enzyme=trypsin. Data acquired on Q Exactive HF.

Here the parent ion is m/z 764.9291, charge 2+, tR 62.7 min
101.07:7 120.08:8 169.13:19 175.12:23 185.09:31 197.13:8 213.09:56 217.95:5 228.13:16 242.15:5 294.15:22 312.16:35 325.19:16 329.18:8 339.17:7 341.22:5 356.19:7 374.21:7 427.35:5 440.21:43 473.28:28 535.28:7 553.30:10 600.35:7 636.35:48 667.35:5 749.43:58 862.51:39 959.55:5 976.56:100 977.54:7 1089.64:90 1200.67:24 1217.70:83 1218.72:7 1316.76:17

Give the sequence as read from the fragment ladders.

The 2+ precursor ion, m/z 764.9291, has neutral mass 1527.844 Da.

The y-ion series, read from the C-terminus, with a start of 19.018 (water plus a proton):
y1 175.12: +156.10 = R
y3 374.21: +199.09 = a gap that fits A + Q (order open)
y4 473.28: +99.07 = V
y5 636.35: +163.07 = Y
y6 749.43: +113.08 = L/I
y7 862.51: +113.08 = L/I
y8 976.56: +114.05 = N
y9 1089.64: +113.08 = L/I
y10 1217.70: +128.06 = Q
y11 1316.76: +99.06 = V
How far from the last y ion to MH+? 212.09 = a gap that fits D + P (order open)

The b ions, taken from the N-terminus, build up from a proton (1.007):
b2 213.09: +212.08 = a gap that fits D + P (order open)
b3 312.16: +99.07 = V
b4 440.21: +128.05 = Q
b5 553.30: +113.09 = L/I
b6 667.35: +114.05 = N

Sequence with mass gaps: <gap 212.08>VQLNLLYV<gap 199.09>R. Mass does not tell L from I, so L stands for either.

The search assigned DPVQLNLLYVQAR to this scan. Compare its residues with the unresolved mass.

- DP: calculated 212.080, observed 212.08
- QA: calculated 199.096, observed 199.09
Peptide mass: 1527.841 Da (calculated).

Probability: 0.99
Interpreted peaks: 101.07 imm. Q | 169.13 internal-PV-CO | 175.12 y(1) | 185.09 a(2) | 197.13 internal-PV | 213.09 b(2) | 228.13 internal-VQ | 242.15 internal-QL | 294.15 b(3)-H2O | 312.16 b(3) | 325.19 internal-PVQ | 341.22 internal-VQL | 356.19 internal-QLN | 374.21 y(3) | 440.21 b(4) | 473.28 y(4) | 535.28 b(5)-H2O | 553.30 b(5) | 636.35 y(5) | 667.35 b(6) | 749.43 y(6) | 862.51 y(7) | 976.56 y(8) | 1089.64 y(9) | 1200.67 y(10)-NH3 | 1217.70 y(10) | 1316.76 y(11)